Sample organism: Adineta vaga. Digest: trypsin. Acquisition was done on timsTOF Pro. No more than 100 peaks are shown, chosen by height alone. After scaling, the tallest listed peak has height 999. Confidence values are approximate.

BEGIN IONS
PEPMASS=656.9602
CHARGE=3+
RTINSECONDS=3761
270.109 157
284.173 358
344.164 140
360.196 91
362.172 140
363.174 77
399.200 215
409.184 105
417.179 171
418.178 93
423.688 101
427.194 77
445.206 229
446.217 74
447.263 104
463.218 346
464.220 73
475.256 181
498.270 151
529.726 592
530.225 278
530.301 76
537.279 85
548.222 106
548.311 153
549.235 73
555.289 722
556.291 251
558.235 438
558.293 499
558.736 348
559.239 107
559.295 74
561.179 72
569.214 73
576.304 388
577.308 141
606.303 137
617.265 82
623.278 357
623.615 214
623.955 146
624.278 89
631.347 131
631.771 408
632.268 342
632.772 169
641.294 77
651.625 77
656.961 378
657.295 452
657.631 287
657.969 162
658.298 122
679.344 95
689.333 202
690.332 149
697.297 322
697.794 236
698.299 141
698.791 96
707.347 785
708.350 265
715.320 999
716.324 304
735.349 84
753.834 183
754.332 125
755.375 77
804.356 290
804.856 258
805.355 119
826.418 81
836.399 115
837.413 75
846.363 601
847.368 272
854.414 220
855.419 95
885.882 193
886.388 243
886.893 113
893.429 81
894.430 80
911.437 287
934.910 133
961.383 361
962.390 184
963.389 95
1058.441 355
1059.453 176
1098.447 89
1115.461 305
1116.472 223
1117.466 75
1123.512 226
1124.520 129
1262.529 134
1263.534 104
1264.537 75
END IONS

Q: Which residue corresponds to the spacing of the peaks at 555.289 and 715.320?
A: The spacing of 160.031 matches cysteine (C) with carbamidomethylation, whose residue mass is 160.031.

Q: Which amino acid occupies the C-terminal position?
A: Residue: lysine (K).

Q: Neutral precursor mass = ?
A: Applying (m/z − 1.00728) × 3 yields 1967.859 Da.

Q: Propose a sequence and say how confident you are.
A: TPYTIMFGPDMC[Carbamidomethyl]GVDHK (very likely, 95%)

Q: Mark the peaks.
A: 284.173 -> y2 | 399.200 -> y3 | 498.270 -> y4 | 555.289 -> y5 | 715.320 -> y6 | 846.363 -> y7 | 423.688 -> y7^2+ | 961.383 -> y8 | 1058.441 -> y9 | 529.726 -> y9^2+ | 1115.461 -> y10 | 558.235 -> y10^2+ | 1262.529 -> y11 | 631.771 -> y11^2+ | 697.297 -> y12^2+ | 753.834 -> y13^2+ | 804.356 -> y14^2+ | 885.882 -> y15^2+ | 623.278 -> y16^3+ | 362.172 -> b3 | 463.218 -> b4 | 576.304 -> b5 | 707.347 -> b6 | 854.414 -> b7 | 911.437 -> b8 | 1123.512 -> b10 | 537.279 -> y5-H2O | 1098.447 -> y10-NH3 | 549.235 -> y10-H2O^2+ | 344.164 -> b3-H2O | 445.206 -> b4-H2O | 558.293 -> b5-H2O | 689.333 -> b6-H2O | 836.399 -> b7-H2O | 893.429 -> b8-H2O | 548.311 -> a5 | 826.418 -> a7 | 656.961 -> precursor^3+ | 270.109 -> GPD internal | 409.184 -> GVDH internal | 417.179 -> FGPD internal | 475.256 -> PYTI internal | 561.179 -> PDMC[Carbamidomethyl]G internal | 363.174 -> b3 M+1 | 418.178 -> FGPD internal M+1 | 464.220 -> b4 M+1 | 530.225 -> y9^2+ M+1 | 556.291 -> y5 M+1 | 558.736 -> y10^2+ M+1 | 559.239 -> y10^2+ M+2 | 559.295 -> b5-H2O M+1 | 577.308 -> b5 M+1 | 623.615 -> y16^3+ M+1 | 632.268 -> y11^2+ M+1 | 632.772 -> y11^2+ M+2 | 657.295 -> precursor^3+ M+1 | 657.631 -> precursor^3+ M+2 | 657.969 -> precursor^3+ M+3 | 690.332 -> b6-H2O M+1 | 697.794 -> y12^2+ M+1 | 698.299 -> y12^2+ M+2 | 708.350 -> b6 M+1 | 716.324 -> y6 M+1 | 754.332 -> y13^2+ M+1 | 804.856 -> y14^2+ M+1 | 805.355 -> y14^2+ M+2 | 847.368 -> y7 M+1 | 855.419 -> b7 M+1 | 886.388 -> y15^2+ M+1 | 886.893 -> y15^2+ M+2 | 894.430 -> b8-H2O M+1 | 962.390 -> y8 M+1 | 963.389 -> y8 M+2 | 1059.453 -> y9 M+1 | 1116.472 -> y10 M+1 | 1117.466 -> y10 M+2 | 1124.520 -> b10 M+1 | 1263.534 -> y11 M+1 | 1264.537 -> y11 M+2